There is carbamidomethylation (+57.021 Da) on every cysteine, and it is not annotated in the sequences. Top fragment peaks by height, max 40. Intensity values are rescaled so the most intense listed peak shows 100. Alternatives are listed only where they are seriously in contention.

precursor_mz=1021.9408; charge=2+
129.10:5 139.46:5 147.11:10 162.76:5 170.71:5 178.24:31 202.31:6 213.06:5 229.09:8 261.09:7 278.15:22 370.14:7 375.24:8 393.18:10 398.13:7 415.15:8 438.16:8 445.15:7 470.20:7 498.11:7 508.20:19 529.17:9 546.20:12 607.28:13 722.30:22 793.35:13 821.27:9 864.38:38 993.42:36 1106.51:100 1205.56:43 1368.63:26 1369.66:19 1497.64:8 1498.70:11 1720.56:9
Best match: ADNNMEYVIEAADVDDMK
Probability: 0.99
Chemical formula: C84H131N21O34S2 | Share of listed intensity explained: 75% | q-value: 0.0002 | Neutral mass: 2041.867 Da
Annotation:
147.11	y1
278.15	y2
393.18	y3
508.20	y4
607.28	y5
722.30	y6
793.35	y7
864.38	y8
993.42	y9
1106.51	y10
1205.56	y11
1368.63	y12
415.15	b4
546.20	b5
129.10	y1-H2O
398.13	b4-NH3
529.17	b5-NH3
821.27	b7-NH3
229.09	internal NN
261.09	internal ME
445.15	internal DVDD

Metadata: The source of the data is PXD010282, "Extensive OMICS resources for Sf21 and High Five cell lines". The study covers Spodoptera frugiperda and Trichoplusia ni. The sample: strain: High Five; material: cells; extract: tryptic peptides, high pH reversed-phase prefractionated; method: MaxQuant Andromeda peak list, HCD FTMS. Digested with trypsin. Fragment peaks have been charge-reduced to 1+ wherever their charge could be determined.